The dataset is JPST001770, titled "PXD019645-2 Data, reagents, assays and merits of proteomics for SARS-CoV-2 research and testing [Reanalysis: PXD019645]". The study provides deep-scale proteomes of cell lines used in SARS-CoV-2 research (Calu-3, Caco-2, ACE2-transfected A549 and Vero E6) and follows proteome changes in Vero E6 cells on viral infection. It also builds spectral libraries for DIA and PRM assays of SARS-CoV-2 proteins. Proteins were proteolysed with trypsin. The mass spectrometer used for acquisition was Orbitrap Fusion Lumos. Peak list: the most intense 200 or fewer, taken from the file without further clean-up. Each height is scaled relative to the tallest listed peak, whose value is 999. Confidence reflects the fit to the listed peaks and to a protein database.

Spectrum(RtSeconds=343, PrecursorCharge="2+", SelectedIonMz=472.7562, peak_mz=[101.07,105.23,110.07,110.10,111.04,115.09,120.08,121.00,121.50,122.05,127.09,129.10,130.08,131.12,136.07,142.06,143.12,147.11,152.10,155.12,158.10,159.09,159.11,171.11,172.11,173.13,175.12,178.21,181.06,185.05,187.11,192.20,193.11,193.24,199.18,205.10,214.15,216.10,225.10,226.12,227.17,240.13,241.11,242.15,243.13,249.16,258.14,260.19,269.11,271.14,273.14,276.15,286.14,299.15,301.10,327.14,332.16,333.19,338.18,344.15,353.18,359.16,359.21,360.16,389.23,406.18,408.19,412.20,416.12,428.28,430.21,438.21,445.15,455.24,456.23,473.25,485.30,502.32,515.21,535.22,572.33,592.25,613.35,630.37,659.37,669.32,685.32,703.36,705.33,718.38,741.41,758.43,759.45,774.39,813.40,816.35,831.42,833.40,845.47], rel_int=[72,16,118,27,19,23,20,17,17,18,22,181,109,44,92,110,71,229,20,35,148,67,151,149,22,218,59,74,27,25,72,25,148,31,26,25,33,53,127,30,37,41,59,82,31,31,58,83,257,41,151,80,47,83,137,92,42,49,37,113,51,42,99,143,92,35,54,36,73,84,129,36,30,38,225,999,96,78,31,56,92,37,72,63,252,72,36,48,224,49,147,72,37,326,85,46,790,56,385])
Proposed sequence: LGDSSGPALK
Posterior probability: 0.99
Mods: none
Chemical formula: C40H69N11O15
Calculated mass: 943.4975 Da
Cleavages seen: 8 of 9
Residues whose order the peaks leave open: P7-A8
Peak assignments: 129.10 -> y1-H2O, 130.08 -> y1-NH3, 143.12 -> a2, 147.11 -> y1, 171.11 -> b2, 172.11 -> b2 isotope, 226.12 -> internal-GPA, 258.14 -> a3, 260.19 -> y2, 286.14 -> b3, 428.28 -> y4, 485.30 -> y5, 572.33 -> y6, 659.37 -> y7, 685.32 -> b8, 774.39 -> y8, 813.40 -> y9-H2O, 831.42 -> y9